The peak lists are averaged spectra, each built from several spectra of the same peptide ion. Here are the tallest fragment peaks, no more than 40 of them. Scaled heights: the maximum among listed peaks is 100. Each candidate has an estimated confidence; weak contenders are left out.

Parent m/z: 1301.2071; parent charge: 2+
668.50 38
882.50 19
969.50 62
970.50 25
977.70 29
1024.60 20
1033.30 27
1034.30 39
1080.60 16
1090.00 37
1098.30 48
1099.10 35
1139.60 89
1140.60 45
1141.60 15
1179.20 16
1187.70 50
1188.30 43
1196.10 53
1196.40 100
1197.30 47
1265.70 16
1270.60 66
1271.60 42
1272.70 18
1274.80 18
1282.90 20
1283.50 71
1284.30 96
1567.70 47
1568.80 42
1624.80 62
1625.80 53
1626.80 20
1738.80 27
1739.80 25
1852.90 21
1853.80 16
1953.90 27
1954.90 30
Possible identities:
1) Q(-17.03)VPVLQTNNGPSLMGLSTIATHLVK | near certain, 99%
Formula: C115H193N31O35S
Calculated mass: 2600.3996 Da
Order not shown by the fragments: Q1-V2, P3-V4, L5-Q6, P11-L13, G15-L16, T18-I19, A20-K25
Labelled peaks: {"668.50": "y6", "882.50": "y8", "969.50": "y9", "1139.60": "y11", "1270.60": "y12", "1567.70": "y15", "1624.80": "y16", "1738.80": "y17", "1852.90": "y18", "1953.90": "y19", "977.70": "y19++", "1098.30": "y21++", "1196.40": "y23++", "1034.30": "b10", "970.50": "y9 iso1", "1140.60": "y11 iso1", "1271.60": "y12 iso1", "1568.80": "y15 iso1", "1625.80": "y16 iso1", "1739.80": "y17 iso1", "1853.80": "y18 iso1", "1954.90": "y19 iso1"}

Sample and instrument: The sample analysed here came from Rattus norvegicus. The experiment used CID for fragmentation. The fragment scans are low resolution (about ±0.5 m/z).